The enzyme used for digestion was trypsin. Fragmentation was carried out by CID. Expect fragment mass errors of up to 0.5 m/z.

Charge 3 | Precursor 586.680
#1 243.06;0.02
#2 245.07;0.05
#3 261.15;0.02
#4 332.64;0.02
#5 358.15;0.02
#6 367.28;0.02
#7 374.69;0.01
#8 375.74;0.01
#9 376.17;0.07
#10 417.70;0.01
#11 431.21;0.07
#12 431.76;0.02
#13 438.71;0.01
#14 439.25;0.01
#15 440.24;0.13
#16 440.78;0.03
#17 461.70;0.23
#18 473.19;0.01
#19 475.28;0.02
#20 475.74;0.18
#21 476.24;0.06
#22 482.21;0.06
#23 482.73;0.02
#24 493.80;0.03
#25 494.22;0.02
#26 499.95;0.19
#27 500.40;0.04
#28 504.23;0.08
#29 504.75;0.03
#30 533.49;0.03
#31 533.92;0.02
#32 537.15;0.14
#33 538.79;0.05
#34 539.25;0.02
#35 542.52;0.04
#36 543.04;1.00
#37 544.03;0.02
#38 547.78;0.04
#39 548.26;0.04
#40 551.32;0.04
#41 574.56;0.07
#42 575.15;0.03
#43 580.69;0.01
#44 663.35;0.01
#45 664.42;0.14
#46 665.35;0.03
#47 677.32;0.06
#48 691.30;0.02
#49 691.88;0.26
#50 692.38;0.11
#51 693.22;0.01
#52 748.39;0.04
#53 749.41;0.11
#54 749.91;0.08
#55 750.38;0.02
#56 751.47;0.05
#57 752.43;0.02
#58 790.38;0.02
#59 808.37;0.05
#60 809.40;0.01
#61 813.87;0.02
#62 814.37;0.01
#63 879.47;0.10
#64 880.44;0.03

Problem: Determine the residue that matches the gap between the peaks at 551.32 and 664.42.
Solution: Between the peaks lies a gap of 113.10, matching leucine or isoleucine (L/I), for which the residue mass is 113.08.

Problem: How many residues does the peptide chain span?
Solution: Residue count: 10.

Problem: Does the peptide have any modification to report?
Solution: Yes. The peptide carries the following: a TMTpro tag on the N-terminus and a TMTpro tag on K7.

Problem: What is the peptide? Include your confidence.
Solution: [+304.2071]-FVLSQAK[+304.2071]DEL, 99%

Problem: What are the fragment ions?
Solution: y3 +DEL 376.17 | y4 +K[+304.2071] 808.37 | y6^2+ +QA 504.23 | y7^2+ +S 547.78 | b2 +[+304.2071]-FV 551.32 | b3 +L 664.42 | b4 +S 751.47 | b6^2+ +QA 475.74 | b7^2+ +K[+304.2071] 691.88 | b8^2+ +D 749.41 | b9^3+ +E 543.04 | y3-H2O 358.15 | y5^2+ or b5^2+ 440.24 | y5 or b5 879.47 | b3 iso1 665.35 | b4 iso1 752.43 | y4 iso1 809.40

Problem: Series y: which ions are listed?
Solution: y3, y4, y6 and y7.

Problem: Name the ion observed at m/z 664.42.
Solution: The identity of the m/z 664.42 peak is b3: the first 3 residues (FVL), charge 1+.